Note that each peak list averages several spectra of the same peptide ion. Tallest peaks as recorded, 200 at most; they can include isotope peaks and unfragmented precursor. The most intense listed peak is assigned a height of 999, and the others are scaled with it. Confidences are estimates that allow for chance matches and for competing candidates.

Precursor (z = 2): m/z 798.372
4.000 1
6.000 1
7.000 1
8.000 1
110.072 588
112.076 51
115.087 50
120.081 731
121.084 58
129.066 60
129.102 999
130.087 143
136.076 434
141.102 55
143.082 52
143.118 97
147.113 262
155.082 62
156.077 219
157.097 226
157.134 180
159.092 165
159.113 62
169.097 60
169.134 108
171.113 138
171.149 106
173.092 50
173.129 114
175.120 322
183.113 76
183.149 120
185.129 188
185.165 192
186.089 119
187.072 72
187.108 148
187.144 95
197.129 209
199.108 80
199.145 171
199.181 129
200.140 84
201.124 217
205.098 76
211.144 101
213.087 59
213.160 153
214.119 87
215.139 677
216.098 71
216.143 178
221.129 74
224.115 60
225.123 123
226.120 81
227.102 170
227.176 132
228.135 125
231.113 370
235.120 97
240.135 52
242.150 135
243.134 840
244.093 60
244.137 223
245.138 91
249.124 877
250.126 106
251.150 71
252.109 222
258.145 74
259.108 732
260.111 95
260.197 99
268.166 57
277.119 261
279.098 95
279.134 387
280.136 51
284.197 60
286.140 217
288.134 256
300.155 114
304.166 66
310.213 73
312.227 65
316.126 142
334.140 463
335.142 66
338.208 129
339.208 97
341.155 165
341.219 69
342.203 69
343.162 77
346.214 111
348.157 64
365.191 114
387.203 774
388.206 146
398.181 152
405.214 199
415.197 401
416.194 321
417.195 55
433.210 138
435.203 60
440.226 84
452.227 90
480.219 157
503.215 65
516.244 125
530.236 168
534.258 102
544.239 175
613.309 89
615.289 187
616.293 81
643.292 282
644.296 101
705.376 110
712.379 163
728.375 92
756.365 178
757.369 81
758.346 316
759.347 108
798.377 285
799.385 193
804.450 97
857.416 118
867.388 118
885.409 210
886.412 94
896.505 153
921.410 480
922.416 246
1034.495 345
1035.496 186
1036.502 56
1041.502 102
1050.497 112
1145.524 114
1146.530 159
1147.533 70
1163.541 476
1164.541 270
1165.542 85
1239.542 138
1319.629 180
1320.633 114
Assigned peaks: 279.134 -> y2, 416.194 -> y3, 530.236 -> y4, 758.346 -> y6, 921.410 -> y7, 1034.495 -> y8, 1163.541 -> y9, 1319.629 -> y11, 277.119 -> b2, 334.140 -> b3, 433.210 -> b4, 398.181 -> y3-H2O, 1145.524 -> y9-H2O, 259.108 -> b2-H2O, 316.126 -> b3-H2O, 415.197 -> b4-H2O, 544.239 -> b5-H2O, 249.124 -> a2, 405.214 -> a4, 798.377 -> precursor++, 286.140 -> internal GVE, 304.166 -> internal FGV, 342.203 -> internal VEL, 343.162 -> internal DLN, 365.191 -> internal LNH, 480.219 -> internal DLNH, 110.072 -> imm(H), 120.081 -> imm(F), 136.076 -> imm(Y), 121.084 -> imm(F) isotope, 250.126 -> a2 isotope, 260.111 -> b2-H2O isotope, 280.136 -> y2 isotope, 335.142 -> b3 isotope, 417.195 -> y3 isotope, 759.347 -> y6 isotope, 922.416 -> y7 isotope, 1035.496 -> y8 isotope, 1036.502 -> y8 2nd isotope, 1146.530 -> y9-H2O isotope, 1147.533 -> y9-H2O 2nd isotope, 1164.541 -> y9 isotope, 1165.542 -> y9 2nd isotope, 1320.633 -> y11 isotope
First choice: EFGVELYDLNHPY (prob. 0.99)
Modified residues: none
Elemental formula: C75H102N16O23
Calculated mass: 1594.7304 Da
Matched intensity: 41%
From protein: 3-isopropylmalate dehydratase large subunit (leuC, P0A6A6)
Residues: 92-104
Order not fixed by the main ion series: E1-F2, D8-L9, P12-Y13

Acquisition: The sample material stems from Escherichia coli. The data were collected using HCD fragmentation.